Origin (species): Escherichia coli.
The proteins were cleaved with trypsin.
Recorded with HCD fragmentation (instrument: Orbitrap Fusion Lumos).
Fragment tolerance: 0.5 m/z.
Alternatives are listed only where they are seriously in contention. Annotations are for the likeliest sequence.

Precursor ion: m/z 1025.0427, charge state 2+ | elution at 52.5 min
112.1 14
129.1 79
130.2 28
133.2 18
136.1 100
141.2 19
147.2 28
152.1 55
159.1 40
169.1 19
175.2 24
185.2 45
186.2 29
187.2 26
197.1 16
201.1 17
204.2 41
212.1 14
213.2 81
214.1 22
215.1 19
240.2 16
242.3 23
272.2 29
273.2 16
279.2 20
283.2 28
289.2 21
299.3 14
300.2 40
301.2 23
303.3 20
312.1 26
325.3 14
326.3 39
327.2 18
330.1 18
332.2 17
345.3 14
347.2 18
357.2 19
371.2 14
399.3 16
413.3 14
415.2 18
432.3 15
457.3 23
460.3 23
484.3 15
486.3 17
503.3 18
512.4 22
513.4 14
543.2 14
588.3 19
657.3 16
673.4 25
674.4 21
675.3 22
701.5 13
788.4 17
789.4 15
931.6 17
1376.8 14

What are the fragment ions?
y1 +K = 147.2; y4 +ISI = 460.3; y5 +Q = 588.3; y6 +I = 701.5; y8 +TE = 931.6; b4 = 503.3; y1-H2O = 129.1; y2-H2O = 242.3; y3-NH3 = 330.1; b2-H2O = 197.1; b3-H2O = 357.2; b4-NH3 = 486.3; b5-NH3 = 543.2; b6-NH3 = 657.3; y3 or a3 = 347.2; imm. Y = 136.1

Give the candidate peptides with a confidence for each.
LTC[Carbamidomethyl]QGNPAYLTEIQISIK, probability 0.99

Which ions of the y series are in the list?
y1, y4, y5, y6 and y8.

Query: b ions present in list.
b4.

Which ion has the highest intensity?
It is imm. Y at m/z 136.1: the immonium ion of tyrosine.